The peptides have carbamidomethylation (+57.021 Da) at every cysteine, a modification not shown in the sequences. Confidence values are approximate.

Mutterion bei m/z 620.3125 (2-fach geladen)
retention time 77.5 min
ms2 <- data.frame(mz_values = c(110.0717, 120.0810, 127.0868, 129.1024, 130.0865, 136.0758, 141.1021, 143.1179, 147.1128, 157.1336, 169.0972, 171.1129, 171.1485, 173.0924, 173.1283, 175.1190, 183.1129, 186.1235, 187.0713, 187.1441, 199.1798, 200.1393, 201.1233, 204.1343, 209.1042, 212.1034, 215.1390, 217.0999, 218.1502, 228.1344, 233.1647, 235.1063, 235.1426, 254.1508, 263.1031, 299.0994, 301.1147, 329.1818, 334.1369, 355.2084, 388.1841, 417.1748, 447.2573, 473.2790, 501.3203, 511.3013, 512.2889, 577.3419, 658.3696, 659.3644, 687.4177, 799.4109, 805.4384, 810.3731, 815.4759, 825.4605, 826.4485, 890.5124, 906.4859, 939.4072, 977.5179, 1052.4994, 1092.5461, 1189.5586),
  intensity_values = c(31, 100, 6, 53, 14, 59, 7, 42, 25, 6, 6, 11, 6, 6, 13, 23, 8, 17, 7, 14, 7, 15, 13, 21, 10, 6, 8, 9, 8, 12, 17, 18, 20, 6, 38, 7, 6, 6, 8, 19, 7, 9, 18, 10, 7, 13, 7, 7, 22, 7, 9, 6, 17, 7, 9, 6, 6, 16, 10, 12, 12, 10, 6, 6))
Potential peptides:
1. FDATFFGVHAK, 0.99
Molecular formula: C60H82N14O15
Monoisotopic mass: 1238.6084 Da
Share of listed intensity explained: 46%
Bonds covered: 9 of 10
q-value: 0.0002
Source protein: Fatty acid synthase (GEV33_008741, A0A8J6HG64)
Taxon: Tenebrio molitor
Measured neutral mass: 1238.610 Da
Interpreted peaks:
- Imm-F, 120.08
- y1-H2O, 129.10
- b2, 263.10
- Imm-H, 110.07
- y1, 147.11
- y6, 658.37
- y3, 355.21
- a2, 235.11
- y7, 805.44
- y2-H2O, 200.14
- y1-NH3, 130.09
- y2-NH3, 201.12
- y5, 511.30
- y9, 977.52
- y8, 906.49
- b4-H2O, 417.17
- b3, 334.14
- y2, 218.15
- y10, 1092.55

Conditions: Species: Tenebrio molitor. Conditions of this sample: material: ovary; time: 1 days post-eclosion. Cleavage enzyme: trypsin. Which instrument and fragmentation? Q Exactive HF and HCD.